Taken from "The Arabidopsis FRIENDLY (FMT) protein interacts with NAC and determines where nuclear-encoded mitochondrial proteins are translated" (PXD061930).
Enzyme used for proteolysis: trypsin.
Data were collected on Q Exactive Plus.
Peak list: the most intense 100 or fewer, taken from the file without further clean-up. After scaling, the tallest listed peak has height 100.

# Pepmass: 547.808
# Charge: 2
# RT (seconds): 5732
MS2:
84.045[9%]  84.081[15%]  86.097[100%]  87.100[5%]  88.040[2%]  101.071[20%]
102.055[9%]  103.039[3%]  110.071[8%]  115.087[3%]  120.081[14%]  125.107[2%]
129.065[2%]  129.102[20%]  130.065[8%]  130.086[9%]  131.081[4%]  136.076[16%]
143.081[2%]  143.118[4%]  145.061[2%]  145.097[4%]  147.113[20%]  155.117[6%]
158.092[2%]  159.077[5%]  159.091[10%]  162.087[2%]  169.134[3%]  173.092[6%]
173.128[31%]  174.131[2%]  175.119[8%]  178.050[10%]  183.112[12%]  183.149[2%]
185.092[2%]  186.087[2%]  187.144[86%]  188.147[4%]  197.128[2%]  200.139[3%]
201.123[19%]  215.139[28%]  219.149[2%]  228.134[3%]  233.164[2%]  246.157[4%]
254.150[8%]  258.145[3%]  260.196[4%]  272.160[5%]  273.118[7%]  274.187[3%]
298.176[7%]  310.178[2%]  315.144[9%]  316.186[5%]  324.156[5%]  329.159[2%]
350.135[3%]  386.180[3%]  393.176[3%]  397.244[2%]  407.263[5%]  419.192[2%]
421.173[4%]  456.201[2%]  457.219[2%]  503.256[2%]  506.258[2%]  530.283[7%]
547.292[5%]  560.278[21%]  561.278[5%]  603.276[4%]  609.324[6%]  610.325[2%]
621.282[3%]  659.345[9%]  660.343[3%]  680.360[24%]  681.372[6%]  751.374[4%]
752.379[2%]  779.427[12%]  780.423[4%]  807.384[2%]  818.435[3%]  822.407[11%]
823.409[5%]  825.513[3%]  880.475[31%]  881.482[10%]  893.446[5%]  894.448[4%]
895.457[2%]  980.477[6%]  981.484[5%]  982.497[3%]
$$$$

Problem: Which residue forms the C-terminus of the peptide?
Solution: The residue is lysine (K).

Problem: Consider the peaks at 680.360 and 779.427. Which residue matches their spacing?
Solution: Spacing 99.067 -> valine (V), residue mass 99.068.

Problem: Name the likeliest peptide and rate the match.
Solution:
* TLTVASDFIK - 99%

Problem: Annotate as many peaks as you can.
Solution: y1 +K (147.113); y2 +I (260.196); y3 +F (407.263); y5 +SD (609.324); y6 +A (680.360); y7 +V (779.427); y8 +T (880.475); b2 +TL (215.139); b3 +T (316.186); y1-H2O (129.102); y1-NH3 (130.086); b2-H2O (197.128); b3-H2O (298.176); b4-H2O (397.244); a2 (187.144); int(AS-CO) (131.081); int(AS) (159.077); int(TV-CO) (173.128); int(TV-H2O) (183.112); int(TV) (201.123); int(TVA-H2O) (254.150); int(VAS) (258.145); int(TVA) (272.160); int(SDF) (350.135); int(ASDF) (421.173); immonium K-NH3 (84.081); immonium L/I (86.097); immonium D (88.040); immonium F (120.081); immonium L/I M+1 (87.100); int(TV-CO) M+1 (174.131); a2 M+1 (188.147); y5 M+1 (610.325); y8 M+1 (881.482)